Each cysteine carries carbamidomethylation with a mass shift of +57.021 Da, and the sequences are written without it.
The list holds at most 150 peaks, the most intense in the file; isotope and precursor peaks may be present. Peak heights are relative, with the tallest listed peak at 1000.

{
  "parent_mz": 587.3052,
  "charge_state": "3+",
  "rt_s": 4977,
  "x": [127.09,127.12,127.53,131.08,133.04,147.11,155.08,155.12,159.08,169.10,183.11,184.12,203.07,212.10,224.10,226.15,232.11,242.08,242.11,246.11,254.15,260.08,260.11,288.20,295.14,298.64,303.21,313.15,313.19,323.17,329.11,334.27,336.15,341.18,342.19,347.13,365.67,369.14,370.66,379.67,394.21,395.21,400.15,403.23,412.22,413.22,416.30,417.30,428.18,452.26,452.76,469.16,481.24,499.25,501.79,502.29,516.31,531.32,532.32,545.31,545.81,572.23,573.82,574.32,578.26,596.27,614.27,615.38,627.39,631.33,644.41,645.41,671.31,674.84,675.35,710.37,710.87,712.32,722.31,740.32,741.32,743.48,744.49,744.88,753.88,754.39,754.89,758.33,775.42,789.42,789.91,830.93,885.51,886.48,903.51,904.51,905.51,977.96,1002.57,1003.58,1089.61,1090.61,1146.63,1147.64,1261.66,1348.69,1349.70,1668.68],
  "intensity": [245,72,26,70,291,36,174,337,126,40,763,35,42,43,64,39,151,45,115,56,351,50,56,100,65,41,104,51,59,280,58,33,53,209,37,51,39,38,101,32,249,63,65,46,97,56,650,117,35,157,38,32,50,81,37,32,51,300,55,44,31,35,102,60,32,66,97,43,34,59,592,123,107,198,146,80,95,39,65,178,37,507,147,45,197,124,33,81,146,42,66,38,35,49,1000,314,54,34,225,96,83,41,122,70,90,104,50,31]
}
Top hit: [Delta:H(2)C(2)]-VGASASDGSVCVLDLRK
Conf.: probable
Alternative assignments: none
Modified residues: an acetaldehyde adduct on the N-terminus
Calculated monoisotopic mass: 1758.8934 Da
Error: +0.2 ppm
Explained intensity: 79%
Backbone bonds with an ion: 15 of 16
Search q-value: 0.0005
Observed mass: 1758.894 Da
Annotated peaks: y1 (147.11); y2 (303.21); y3 (416.30); y4 (531.32); y5 (644.41); y6 (743.48); y7 (903.51); y7++ (452.26); y8 (1002.57); y8++ (501.79); y9 (1089.61); y9++ (545.31); y10 (1146.63); y10++ (573.82); y11 (1261.66); y11++ (631.33); y12 (1348.69); y12++ (674.84); y13++ (710.37); y14++ (753.88); b2 (183.11); b3 (254.15); b4 (341.18); b5 (412.22); b6 (499.25); b7 (614.27); b8 (671.31); b9 (758.33); y5-NH3 (627.39); y7-H2O (885.51); y7-NH3 (886.48); y14-H2O++ (744.88); b4-H2O (323.17); b5-H2O (394.21); b6-H2O (481.24); b7-H2O (596.27); b9-H2O (740.32); a2 (155.12); a3 (226.15); a4 (313.19); internal AS-CO (131.08); internal AS (159.08); internal SD (203.07); internal SAS (246.11); imm. C(cam) (133.04); b2 isotope (184.12); b4 isotope (342.19); b5-H2O isotope (395.21); b5 isotope (413.22); y3 isotope (417.30); y7++ isotope (452.76); y8++ isotope (502.29); y4 isotope (532.32); y9++ isotope (545.81); y10++ isotope (574.32); y5 isotope (645.41); y12++ isotope (675.35); y13++ isotope (710.87); b9-H2O isotope (741.32); y14++ isotope (754.39); y14++ 2nd isotope (754.89); y7 isotope (904.51); y7 2nd isotope (905.51); y8 isotope (1003.58); y9 isotope (1090.61); y10 isotope (1147.64); y12 isotope (1349.70)

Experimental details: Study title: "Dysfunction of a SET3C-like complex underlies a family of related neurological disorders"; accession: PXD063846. Sample origin: Mus musculus. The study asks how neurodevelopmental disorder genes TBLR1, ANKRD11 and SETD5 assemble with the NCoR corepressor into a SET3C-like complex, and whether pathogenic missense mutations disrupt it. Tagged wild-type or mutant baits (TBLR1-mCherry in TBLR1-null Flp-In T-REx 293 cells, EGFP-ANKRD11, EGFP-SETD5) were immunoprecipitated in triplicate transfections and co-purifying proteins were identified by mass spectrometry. Experimental condition: strain: Flp-In T-REx 293; material: cells; genotype: TBLR1 knockout; treatment: bait: wild-type TBLR1-mCherry. Protease for the digest: trypsin. Ions fragmented via HCD.